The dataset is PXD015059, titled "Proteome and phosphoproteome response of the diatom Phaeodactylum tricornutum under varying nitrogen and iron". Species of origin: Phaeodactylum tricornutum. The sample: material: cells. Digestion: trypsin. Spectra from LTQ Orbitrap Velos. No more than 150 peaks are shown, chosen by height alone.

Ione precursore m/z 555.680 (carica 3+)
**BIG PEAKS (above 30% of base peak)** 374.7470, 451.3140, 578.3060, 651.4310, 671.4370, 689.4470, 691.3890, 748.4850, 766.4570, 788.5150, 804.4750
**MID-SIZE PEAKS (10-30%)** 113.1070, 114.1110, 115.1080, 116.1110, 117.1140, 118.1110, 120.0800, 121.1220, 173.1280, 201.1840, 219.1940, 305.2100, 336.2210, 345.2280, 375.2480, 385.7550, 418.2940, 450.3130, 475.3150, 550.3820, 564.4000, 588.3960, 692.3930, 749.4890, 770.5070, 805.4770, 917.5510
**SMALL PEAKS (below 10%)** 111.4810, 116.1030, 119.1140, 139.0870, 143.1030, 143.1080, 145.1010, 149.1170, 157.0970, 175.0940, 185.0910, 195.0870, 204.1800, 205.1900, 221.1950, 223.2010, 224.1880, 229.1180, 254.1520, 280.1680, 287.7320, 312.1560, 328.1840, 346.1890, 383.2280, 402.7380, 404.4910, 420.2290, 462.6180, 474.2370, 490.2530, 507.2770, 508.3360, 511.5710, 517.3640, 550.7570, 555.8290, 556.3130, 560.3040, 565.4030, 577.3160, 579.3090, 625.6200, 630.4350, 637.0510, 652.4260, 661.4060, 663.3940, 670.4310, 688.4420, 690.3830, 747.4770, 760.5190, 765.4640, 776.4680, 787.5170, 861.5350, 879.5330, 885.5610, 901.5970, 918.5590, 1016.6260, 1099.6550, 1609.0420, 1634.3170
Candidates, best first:
* (itraq8)-DSALLLPSLK(itraq8) - near certain
PTMs: an iTRAQ 8-plex tag on the N-terminus and an iTRAQ 8-plex tag on K10 | Calculated monoisotopic mass: 1664.0334 Da | Share of listed intensity explained: 54% | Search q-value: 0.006 | Source protein: eIF3a PCI domain-containing protein (PTTT1_LOCUS14260, A0A8J9S606) | Protein positions: 152-161 | Protein's organism: Phaeodactylum tricornutum | Neutral mass: 1664.018 Da | Order not shown by the fragments: D1-A3
Ion assignments: 113.1070 tag reporter, 114.1110 tag reporter, 115.1080 tag reporter, 116.1030 tag reporter, 116.1110 tag reporter, 117.1140 tag reporter, 118.1110 tag reporter, 119.1140 tag reporter, 121.1220 tag reporter, 157.0970 internal PS-CO, 185.0910 internal PS, 305.2100 tag ion, 374.7470 y4++, 375.2480 y4++ iso1, 451.3140 y1+, 564.4000 y2+, 565.4030 y2+ iso1, 578.3060 b3+, 579.3090 b3+ iso1, 651.4310 y3+, 663.3940 a4+, 691.3890 b4+, 692.3930 b4+ iso1, 748.4850 y4+, 749.4890 y4+ iso1, 804.4750 b5+, 805.4770 b5+ iso1, 917.5510 b6+, 918.5590 b6+ iso1